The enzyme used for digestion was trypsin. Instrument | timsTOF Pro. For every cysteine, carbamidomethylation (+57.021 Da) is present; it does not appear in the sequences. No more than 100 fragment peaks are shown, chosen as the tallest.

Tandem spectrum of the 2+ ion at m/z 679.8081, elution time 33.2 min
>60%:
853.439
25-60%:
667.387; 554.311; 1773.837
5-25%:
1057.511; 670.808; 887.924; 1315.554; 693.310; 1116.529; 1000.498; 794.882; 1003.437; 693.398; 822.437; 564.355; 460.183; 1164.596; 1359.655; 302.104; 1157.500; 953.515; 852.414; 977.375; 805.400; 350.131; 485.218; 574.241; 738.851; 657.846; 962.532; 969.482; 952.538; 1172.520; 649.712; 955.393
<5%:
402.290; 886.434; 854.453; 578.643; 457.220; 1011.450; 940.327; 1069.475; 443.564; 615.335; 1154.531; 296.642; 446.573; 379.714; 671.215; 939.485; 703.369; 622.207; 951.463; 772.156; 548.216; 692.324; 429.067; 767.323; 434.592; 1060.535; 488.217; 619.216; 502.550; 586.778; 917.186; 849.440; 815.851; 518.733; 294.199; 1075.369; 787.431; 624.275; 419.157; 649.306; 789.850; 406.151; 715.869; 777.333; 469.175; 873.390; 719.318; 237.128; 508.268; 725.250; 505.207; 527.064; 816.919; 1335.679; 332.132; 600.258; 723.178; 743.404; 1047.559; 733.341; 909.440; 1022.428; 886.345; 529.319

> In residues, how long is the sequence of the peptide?
Length: 11 residues.

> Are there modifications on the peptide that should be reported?
No, there is none to report.

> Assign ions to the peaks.
b(3) at 302.104 | y(4) at 564.355 | y(9)^2 at 586.778 | precursor-H2O^2 at 670.808 | y(5) at 693.398 | y(6) at 853.439 | b(8)-H2O at 940.327 | y(7) at 1000.498 | y(8) at 1057.511 | y(9)-H2O at 1154.531 | y(9) at 1172.520

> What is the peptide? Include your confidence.
DADGFCEYLLR
Confidence in the match: high